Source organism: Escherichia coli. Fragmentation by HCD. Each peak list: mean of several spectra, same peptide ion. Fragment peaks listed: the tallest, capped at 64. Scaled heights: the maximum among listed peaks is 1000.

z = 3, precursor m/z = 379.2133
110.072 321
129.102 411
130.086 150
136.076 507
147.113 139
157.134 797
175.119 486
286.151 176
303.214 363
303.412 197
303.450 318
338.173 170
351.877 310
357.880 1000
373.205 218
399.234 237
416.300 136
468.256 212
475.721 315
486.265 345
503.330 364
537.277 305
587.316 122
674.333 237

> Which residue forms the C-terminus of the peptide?
Arginine (R)

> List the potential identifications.
REISM(ox)SIKR
Est. probability: 0.99
Alternatives: -

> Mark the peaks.
| m/z | ion |
|---|---|
| 357.88 | precursor-CH4SO(3+) |
| 175.12 | y1 |
| 503.33 | y4 |
| 303.21 | y2 |
| 486.27 | b4 |
| 399.23 | b3 |
| 373.21 | precursor-H2O(3+) |
| 468.26 | b4-H2O |
| 286.15 | b2 |
| 416.30 | y3 |